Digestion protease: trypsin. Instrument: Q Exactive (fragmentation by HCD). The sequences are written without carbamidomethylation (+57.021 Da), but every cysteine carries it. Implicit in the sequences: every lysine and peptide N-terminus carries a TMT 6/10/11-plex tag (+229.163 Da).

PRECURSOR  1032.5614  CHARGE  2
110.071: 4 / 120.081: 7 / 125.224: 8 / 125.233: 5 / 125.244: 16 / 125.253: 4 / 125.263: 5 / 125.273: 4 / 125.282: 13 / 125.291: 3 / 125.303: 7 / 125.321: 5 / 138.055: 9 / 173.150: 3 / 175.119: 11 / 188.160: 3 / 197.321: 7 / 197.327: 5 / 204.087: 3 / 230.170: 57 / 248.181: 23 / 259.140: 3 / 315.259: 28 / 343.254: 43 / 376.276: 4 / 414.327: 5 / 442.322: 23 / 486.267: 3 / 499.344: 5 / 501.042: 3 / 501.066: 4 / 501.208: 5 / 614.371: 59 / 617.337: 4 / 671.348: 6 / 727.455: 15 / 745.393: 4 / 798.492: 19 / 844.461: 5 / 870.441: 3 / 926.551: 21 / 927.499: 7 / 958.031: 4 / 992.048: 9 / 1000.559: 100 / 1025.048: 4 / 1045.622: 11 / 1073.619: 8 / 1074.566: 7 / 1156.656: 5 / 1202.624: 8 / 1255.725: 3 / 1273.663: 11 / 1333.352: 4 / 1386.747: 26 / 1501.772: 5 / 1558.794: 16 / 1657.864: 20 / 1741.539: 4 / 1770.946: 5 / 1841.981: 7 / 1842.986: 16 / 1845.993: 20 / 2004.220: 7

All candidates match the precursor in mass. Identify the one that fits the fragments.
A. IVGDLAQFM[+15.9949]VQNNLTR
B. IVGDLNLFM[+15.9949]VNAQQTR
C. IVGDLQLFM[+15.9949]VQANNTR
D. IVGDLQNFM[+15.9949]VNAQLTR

IVGDLAQFM[+15.9949]VQNNLTR, option A.

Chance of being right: 0.99
Fragment annotation: 1000.559 -> p-CH4SO^2; 614.371 -> b4; 230.170 -> intact tag; 343.254 -> b1; 315.259 -> a1; 1386.747 -> y12-CH4SO; 442.322 -> b2; 926.551 -> b7; 1657.864 -> b13-H2O; 798.492 -> b6; 1558.794 -> y14-CH4SO; 727.455 -> b5; 1273.663 -> y11-CH4SO; 175.119 -> y1; 1045.622 -> a8; 1073.619 -> b8; 1202.624 -> y10-CH4SO; 927.499 -> y8-CH4SO; 120.081 -> imm(F); 1074.566 -> y9-CH4SO; 1501.772 -> y13-CH4SO; 499.344 -> b3; 1156.656 -> b9-CH4SO; 844.461 -> y7; 414.327 -> a2; 1770.946 -> b14-H2O; 745.393 -> y6; 617.337 -> y5; 1255.725 -> b10-CH4SO; 486.267 -> y4-NH3; 259.140 -> y2-NH3